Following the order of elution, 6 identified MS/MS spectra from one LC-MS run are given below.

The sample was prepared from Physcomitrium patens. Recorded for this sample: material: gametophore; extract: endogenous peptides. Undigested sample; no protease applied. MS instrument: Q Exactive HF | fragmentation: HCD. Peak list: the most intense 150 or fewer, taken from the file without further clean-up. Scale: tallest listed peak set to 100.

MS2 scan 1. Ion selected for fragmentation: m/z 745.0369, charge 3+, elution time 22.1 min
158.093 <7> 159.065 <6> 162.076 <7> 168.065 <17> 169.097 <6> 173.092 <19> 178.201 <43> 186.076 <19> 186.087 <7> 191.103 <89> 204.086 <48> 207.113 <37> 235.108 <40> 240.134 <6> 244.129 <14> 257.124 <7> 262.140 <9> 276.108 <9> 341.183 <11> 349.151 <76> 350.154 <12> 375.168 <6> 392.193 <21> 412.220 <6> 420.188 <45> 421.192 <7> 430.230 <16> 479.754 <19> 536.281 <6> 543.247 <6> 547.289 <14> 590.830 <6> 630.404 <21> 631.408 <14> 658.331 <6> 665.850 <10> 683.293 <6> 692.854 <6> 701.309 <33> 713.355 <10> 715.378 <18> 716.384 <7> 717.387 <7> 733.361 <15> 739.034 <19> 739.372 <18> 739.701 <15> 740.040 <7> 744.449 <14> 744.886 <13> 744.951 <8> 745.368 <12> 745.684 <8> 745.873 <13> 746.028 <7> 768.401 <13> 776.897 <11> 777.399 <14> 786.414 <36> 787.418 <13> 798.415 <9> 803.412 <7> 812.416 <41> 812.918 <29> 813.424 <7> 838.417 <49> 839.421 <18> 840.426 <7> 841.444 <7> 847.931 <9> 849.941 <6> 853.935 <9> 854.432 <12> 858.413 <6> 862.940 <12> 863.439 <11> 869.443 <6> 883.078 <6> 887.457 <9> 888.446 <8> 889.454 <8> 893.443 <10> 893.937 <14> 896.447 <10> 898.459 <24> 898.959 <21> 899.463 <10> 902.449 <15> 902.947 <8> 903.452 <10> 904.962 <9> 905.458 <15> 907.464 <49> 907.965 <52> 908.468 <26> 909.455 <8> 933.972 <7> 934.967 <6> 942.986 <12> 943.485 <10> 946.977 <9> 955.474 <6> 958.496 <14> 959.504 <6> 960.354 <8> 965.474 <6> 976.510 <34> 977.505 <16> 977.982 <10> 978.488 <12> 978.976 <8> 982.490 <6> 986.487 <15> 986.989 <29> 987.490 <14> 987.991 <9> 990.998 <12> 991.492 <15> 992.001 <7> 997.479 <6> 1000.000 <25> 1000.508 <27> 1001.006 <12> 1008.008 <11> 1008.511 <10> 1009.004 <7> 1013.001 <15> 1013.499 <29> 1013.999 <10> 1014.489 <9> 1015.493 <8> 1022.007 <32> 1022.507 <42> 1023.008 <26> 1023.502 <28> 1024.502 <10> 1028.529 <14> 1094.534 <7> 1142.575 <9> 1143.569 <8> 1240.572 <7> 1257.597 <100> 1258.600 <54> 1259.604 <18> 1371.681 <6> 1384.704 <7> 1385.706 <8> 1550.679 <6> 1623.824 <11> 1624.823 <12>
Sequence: YANAPGQRAVNDPKYGTPAATA (high)
Elemental formula: C97H149N29O32
Bond coverage: 9 of 21
Protein match: Uncharacterized protein (LOC112281375, A9SPV7)
Taxon: Physcomitrium patens
Observed mass: 2232.089 Da
Peak identities: 191.103 y2, 262.140 y3, 430.230 y5, 976.510 y10, 907.464 y18^2, 942.986 y19^2, 1000.000 y20^2, 235.108 b2, 349.151 b3, 420.188 b4, 1028.529 b10, 1142.575 b11, 1257.597 b12, 902.449 b17^2, 986.487 b19^2, 1022.007 b20^2, 173.092 y2-H2O, 244.129 y3-H2O, 412.220 y5-H2O, 958.496 y10-H2O, 479.754 y10-H2O^2, 898.459 y18-H2O^2, 933.972 y19-H2O^2, 990.998 y20-H2O^2, 1240.572 b12-NH3, 893.443 b17-H2O^2, 893.937 b17-NH3^2, 977.982 b19-NH3^2, 1013.001 b20-H2O^2, 1013.499 b20-NH3^2, 207.113 a2, 392.193 a4, 739.034 prec-H2O^3, 158.093 int AN-CO, 169.097 int AP, 186.087 int AN, 240.134 int PAA, 257.124 int ANA, 341.183 int DPK, 547.289 int PKYGT, 350.154 b3 iso1, 421.192 b4 iso1, 739.372 prec-H2O^3 iso1, 739.701 prec-H2O^3 iso2, 740.040 prec-H2O^3 iso3, 898.959 y18-H2O^2 iso1, 899.463 y18-H2O^2 iso2, 902.947 b17^2 iso1, 903.452 b17^2 iso2, 907.965 y18^2 iso1, 908.468 y18^2 iso2, 943.485 y19^2 iso1, 959.504 y10-H2O iso1, 977.505 y10 iso1, 978.488 b19-NH3^2 iso1, 986.989 b19^2 iso1, 987.490 b19^2 iso2, 987.991 b19^2 iso3, 991.492 y20-H2O^2 iso1, 992.001 y20-H2O^2 iso2, 1000.508 y20^2 iso1, 1001.006 y20^2 iso2, 1013.999 b20-NH3^2 iso1, 1022.507 b20^2 iso1, 1023.008 b20^2 iso2, 1023.502 b20^2 iso3, 1143.569 b11 iso1, 1258.600 b12 iso1, 1259.604 b12 iso2

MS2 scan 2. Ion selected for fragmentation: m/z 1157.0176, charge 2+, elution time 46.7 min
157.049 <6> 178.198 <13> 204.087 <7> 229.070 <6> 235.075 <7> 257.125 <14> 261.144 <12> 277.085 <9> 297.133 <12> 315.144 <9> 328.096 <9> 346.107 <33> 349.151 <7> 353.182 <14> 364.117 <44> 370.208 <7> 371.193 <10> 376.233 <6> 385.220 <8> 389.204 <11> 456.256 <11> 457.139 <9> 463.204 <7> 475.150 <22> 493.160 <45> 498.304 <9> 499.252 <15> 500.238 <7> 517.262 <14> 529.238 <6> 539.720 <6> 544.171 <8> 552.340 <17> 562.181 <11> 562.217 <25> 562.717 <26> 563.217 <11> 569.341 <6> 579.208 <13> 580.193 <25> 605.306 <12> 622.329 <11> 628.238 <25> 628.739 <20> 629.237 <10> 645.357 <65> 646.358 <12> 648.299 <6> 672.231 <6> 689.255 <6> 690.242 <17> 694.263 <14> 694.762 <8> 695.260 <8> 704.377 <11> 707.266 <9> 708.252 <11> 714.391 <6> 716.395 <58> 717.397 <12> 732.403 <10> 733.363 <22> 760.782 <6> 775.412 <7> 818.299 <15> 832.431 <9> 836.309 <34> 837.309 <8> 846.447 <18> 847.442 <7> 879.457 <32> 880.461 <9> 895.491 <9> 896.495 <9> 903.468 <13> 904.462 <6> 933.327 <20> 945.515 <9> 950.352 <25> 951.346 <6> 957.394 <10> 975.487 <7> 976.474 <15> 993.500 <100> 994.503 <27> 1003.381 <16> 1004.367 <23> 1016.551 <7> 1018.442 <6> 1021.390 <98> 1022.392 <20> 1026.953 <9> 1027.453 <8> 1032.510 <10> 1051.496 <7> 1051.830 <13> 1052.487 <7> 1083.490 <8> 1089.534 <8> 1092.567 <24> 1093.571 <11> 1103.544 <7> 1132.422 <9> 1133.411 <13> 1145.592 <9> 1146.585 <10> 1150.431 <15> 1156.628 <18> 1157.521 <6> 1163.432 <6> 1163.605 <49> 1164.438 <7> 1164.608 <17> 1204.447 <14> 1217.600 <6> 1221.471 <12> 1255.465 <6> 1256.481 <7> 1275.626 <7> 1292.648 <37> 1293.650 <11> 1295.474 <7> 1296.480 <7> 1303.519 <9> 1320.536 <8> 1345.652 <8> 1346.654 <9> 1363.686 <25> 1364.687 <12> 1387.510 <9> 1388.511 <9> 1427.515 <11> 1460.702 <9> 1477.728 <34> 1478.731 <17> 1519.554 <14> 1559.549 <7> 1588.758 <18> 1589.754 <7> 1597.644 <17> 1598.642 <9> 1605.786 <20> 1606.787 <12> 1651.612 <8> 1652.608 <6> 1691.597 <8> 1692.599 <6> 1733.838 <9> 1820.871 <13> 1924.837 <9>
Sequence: (ac)-SSM(ox)ESQQNAEAVNYAKQQLE (very high)
Elemental formula: C94H149N27O39S
Bond coverage: 17 of 19
Protein match: Uncharacterized protein (LOC112291213, A0A2K1JGM8)
Taxon: Physcomitrium patens
Observed mass: 2312.021 Da
Peak identities: 261.144 y2, 389.204 y3, 517.262 y4, 645.357 y5, 716.395 y6, 879.457 y7, 993.500 y8, 1092.567 y9, 1163.605 y10, 1292.648 y11, 1363.686 y12, 1477.728 y13, 1605.786 y14, 1733.838 y15, 1820.871 y16, 364.117 b3, 493.160 b4, 580.193 b5, 708.252 b6, 836.309 b7, 950.352 b8, 1021.390 b9, 1150.431 b10, 1221.471 b11, 1320.536 b12, 1597.644 b14, 1924.837 b17, 1026.953 b18^2, 1083.490 b19^2, 371.193 y3-H2O, 499.252 y4-H2O, 500.238 y4-NH3, 975.487 y8-H2O, 976.474 y8-NH3, 1145.592 y10-H2O, 1146.585 y10-NH3, 1275.626 y11-NH3, 1346.654 y12-NH3, 1460.702 y13-NH3, 1588.758 y14-NH3, 346.107 b3-H2O, 475.150 b4-H2O, 562.181 b5-H2O, 690.242 b6-H2O, 818.299 b7-H2O, 933.327 b8-NH3, 957.394 b9-CH4SO, 1003.381 b9-H2O, 1004.367 b9-NH3, 1132.422 b10-H2O, 1133.411 b10-NH3, 1204.447 b11-NH3, 1303.519 b12-NH3, 1018.442 b18-NH3^2, 235.075 int SM(ox), 257.125 int QQ, 277.085 int M(ox)E, 349.151 int NYA, 370.208 int QQL, 385.220 int KQQ, 456.256 int AKQQ, 498.304 int KQQL, 646.358 y5 iso1, 717.397 y6 iso1, 837.309 b7 iso1, 880.461 y7 iso1, 994.503 y8 iso1, 1022.392 b9 iso1, 1027.453 b18^2 iso1, 1093.571 y9 iso1, 1164.608 y10 iso1, 1293.650 y11 iso1, 1364.687 y12 iso1, 1478.731 y13 iso1, 1589.754 y14-NH3 iso1, 1598.642 b14 iso1, 1606.787 y14 iso1

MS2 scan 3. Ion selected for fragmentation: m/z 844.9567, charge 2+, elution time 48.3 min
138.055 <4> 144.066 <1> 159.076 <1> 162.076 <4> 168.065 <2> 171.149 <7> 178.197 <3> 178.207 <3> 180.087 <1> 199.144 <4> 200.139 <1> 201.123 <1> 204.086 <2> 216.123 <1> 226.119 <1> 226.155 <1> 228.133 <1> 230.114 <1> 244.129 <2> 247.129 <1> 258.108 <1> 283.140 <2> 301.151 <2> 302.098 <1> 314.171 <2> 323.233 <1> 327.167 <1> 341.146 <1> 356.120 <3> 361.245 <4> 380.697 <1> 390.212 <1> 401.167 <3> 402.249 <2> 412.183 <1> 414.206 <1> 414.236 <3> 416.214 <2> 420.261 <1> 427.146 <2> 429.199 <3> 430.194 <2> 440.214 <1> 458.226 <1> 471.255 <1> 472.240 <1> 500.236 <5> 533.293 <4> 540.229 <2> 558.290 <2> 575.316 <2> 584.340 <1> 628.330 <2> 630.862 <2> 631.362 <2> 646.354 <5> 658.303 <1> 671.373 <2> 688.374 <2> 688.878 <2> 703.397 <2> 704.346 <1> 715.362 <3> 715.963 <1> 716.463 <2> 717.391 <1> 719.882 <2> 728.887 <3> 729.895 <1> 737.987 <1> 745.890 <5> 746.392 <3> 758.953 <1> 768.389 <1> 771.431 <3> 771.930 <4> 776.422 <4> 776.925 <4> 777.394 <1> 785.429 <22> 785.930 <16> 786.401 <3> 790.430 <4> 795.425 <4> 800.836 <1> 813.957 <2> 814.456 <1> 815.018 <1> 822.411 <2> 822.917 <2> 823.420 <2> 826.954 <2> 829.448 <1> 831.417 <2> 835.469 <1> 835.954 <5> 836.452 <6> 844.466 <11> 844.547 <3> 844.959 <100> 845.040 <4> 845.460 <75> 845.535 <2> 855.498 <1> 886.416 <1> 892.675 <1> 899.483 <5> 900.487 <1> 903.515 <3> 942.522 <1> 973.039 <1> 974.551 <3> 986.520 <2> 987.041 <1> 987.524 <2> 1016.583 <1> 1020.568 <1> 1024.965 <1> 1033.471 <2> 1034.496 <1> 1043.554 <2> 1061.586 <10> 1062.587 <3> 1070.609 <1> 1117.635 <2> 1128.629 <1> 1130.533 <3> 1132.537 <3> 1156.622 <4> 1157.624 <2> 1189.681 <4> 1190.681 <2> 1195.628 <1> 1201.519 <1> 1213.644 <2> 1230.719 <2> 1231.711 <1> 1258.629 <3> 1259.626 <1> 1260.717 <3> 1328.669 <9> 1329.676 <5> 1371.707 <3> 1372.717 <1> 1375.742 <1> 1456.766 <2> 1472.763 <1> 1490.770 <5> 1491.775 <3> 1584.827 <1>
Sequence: VVDDAKSALSGLGDKLT (very high)
Elemental formula: C72H125N19O27
Bond coverage: 15 of 16
Protein match: Uncharacterized protein (LOC112272658, A0A2K1IX92)
Taxon: Physcomitrium patens
Observed mass: 1687.899 Da
Peak identities: 361.245 y3, 533.293 y5, 703.397 y7, 790.430 y8, 903.515 y9, 974.551 y10, 1061.586 y11, 1189.681 y12, 1260.717 y13, 630.862 y13^2, 1375.742 y14, 688.374 y14^2, 1490.770 y15, 745.890 y15^2, 795.425 y16^2, 199.144 b2, 314.171 b3, 429.199 b4, 500.236 b5, 628.330 b6, 715.362 b7, 786.401 b8, 899.483 b9, 986.520 b10, 1156.622 b12, 1213.644 b13, 1328.669 b14, 1456.766 b15, 728.887 b15^2, 785.429 b16^2, 1472.763 y15-H2O, 768.389 b8-H2O, 1195.628 b13-H2O, 719.882 b15-H2O^2, 776.422 b16-H2O^2, 171.149 a2, 472.240 a5, 1128.629 a12, 835.954 prec-H2O^2, 836.452 prec-NH3^2, 844.959 prec^2, 159.076 int SA, 200.139 int AK, 201.123 int LS, 228.133 int GLG, 244.129 int DK, 301.151 int GDK, 302.098 int DDA, 401.167 int VDDA, 414.236 int LGDK, 430.194 int DDAK, 631.362 y13^2 iso1, 688.878 y14^2 iso1, 746.392 y15^2 iso1, 776.925 b16-H2O^2 iso1, 785.930 b16^2 iso1, 845.460 prec^2 iso1, 900.487 b9 iso1, 987.524 b10 iso1, 1062.587 y11 iso1, 1157.624 b12 iso1, 1190.681 y12 iso1, 1329.676 b14 iso1, 1491.775 y15 iso1

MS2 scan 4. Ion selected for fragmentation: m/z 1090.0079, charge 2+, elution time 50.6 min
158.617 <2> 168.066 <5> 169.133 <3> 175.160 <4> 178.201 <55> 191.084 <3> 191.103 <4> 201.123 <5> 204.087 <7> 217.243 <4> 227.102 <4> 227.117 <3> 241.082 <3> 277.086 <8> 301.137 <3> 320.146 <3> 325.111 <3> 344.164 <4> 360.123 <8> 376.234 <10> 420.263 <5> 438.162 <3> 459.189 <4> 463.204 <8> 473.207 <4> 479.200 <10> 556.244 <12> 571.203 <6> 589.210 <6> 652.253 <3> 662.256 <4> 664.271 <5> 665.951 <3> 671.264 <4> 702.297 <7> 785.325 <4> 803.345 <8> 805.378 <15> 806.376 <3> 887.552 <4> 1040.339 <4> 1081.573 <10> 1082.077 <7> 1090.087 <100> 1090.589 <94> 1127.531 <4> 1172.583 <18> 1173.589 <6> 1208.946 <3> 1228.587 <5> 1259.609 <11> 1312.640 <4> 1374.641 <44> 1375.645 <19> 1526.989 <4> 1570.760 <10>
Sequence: (ac)-SEQSDLTQKISDPVM(ox)ETVN (high)
Elemental formula: C89H147N23O38S
Bond coverage: 7 of 18
Protein match: Reticulon-like protein (LOC112280554, A0A2K1KW69)
Taxon: Physcomitrium patens
Observed mass: 2178.001 Da
Peak identities: 805.378 y7, 589.210 b5, 702.297 b6, 803.345 b7, 1172.583 b10, 1259.609 b11, 1374.641 b12, 1570.760 b14, 241.082 b2-H2O, 571.203 b5-H2O, 785.325 b7-H2O, 344.164 int PVM(ox), 459.189 int DPVM(ox), 473.207 int PVM(ox)E, 806.376 y7 iso1, 1173.589 b10 iso1, 1375.645 b12 iso1

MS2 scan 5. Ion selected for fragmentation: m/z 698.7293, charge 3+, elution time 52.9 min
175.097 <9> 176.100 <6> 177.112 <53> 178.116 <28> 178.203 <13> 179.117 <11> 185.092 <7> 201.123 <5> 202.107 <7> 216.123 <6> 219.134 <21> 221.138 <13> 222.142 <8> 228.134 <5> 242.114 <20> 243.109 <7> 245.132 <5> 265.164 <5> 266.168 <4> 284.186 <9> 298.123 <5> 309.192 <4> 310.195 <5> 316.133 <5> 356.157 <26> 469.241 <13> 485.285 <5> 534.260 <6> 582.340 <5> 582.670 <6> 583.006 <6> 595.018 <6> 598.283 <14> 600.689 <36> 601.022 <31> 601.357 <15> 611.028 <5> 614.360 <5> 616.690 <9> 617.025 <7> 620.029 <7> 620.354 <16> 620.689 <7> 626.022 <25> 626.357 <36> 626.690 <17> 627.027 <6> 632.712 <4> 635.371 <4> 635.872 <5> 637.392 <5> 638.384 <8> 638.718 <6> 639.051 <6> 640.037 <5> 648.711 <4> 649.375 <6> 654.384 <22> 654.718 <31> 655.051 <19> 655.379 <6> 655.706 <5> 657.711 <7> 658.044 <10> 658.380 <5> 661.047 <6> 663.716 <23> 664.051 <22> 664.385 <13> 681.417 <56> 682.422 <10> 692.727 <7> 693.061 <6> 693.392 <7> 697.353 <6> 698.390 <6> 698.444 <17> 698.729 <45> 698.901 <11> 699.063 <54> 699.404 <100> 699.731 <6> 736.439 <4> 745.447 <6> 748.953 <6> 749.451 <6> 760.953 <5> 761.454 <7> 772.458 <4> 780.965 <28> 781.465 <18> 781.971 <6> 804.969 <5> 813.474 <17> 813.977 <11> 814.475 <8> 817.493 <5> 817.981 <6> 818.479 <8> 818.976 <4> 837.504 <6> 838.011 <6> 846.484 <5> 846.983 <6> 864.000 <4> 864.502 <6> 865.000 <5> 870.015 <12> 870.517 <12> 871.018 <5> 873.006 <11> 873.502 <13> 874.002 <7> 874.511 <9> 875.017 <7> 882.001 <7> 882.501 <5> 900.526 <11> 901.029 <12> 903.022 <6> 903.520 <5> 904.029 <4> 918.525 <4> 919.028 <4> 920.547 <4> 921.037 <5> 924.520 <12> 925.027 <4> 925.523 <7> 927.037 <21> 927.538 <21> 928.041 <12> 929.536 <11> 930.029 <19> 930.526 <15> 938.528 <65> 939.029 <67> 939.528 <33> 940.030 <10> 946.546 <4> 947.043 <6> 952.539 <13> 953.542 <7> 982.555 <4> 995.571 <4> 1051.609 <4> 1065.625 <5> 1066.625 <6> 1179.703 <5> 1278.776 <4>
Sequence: (ac)-AQNLEVKVPRAKIAPSMLS (very high)
Elemental formula: C92H160N26O27S
Bond coverage: 11 of 18
Protein match: Ribulose-phosphate 3-epimerase (LOC112295085, A9RDV0)
Taxon: Physcomitrium patens
Observed mass: 2093.166 Da
Peak identities: 219.134 y2, 534.260 y5, 635.371 y12^2, 748.953 y14^2, 813.474 y15^2, 870.015 y16^2, 927.037 y17^2, 661.047 y18^3, 242.114 b2, 356.157 b3, 469.241 b4, 598.283 b5, 924.520 b8, 745.447 b13^2, 780.965 b14^2, 873.006 b16^2, 938.528 b17^2, 201.123 y2-H2O, 918.525 y17-NH3^2, 982.555 y18-NH3^2, 736.439 b13-H2O^2, 772.458 b14-NH3^2, 864.000 b16-H2O^2, 864.502 b16-NH3^2, 692.727 prec-H2O^3, 698.729 prec^3, 298.123 int PSM-H2O, 316.133 int PSM, 635.872 y12^2 iso1, 693.061 prec-H2O^3 iso1, 693.392 prec-H2O^3 iso2, 699.063 prec^3 iso1, 699.404 prec^3 iso2, 749.451 y14^2 iso1, 781.465 b14^2 iso1, 781.971 b14^2 iso2, 813.977 y15^2 iso1, 814.475 y15^2 iso2, 865.000 b16-NH3^2 iso1, 870.517 y16^2 iso1, 871.018 y16^2 iso2, 873.502 b16^2 iso1, 874.002 b16^2 iso2, 874.511 b16^2 iso3, 919.028 y17-NH3^2 iso1, 925.523 b8 iso1, 927.538 y17^2 iso1, 928.041 y17^2 iso2, 939.029 b17^2 iso1, 939.528 b17^2 iso2, 940.030 b17^2 iso3

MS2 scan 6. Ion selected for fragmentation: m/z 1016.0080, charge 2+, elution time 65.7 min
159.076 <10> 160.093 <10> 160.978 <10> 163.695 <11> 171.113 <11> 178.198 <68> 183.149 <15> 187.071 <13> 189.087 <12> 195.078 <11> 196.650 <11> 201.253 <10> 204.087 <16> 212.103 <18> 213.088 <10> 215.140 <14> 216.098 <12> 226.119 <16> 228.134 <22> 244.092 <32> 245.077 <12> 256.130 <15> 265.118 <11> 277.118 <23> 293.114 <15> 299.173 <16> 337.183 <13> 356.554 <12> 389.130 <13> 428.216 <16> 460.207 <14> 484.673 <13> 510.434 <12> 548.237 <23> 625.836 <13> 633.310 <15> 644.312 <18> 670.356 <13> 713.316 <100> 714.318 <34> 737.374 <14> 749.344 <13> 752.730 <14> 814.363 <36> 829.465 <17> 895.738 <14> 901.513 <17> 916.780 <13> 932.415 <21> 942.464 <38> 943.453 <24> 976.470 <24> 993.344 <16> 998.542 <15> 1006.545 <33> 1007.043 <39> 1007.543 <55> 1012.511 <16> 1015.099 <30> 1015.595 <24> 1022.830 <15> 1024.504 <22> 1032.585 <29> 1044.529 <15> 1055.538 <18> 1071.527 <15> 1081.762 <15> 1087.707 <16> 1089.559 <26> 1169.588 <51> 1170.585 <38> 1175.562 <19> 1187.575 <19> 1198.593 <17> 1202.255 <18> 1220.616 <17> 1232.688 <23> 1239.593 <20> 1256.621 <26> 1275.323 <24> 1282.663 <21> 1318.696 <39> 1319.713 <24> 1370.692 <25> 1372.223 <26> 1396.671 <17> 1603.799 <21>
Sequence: ALNESFSINLKTPGTYEF (high)
Elemental formula: C93H139N21O30
Bond coverage: 8 of 17
Protein match: Plastocyanin (LOC112274486, A9RT82)
Taxon: Physcomitrium patens
Observed mass: 2030.001 Da
Peak identities: 713.316 y6, 814.363 y7, 942.464 y8, 1055.538 y9, 1169.588 y10, 1282.663 y11, 1603.799 y14, 299.173 b3, 428.216 b4, 749.344 b7, 976.470 b9, 1089.559 b10, 1318.696 b12, 277.118 y2-H2O, 644.312 b6-H2O, 1071.527 b10-H2O, 256.130 int TPG, 548.237 int PGTYE, 714.318 y6 iso1, 1170.585 y10 iso1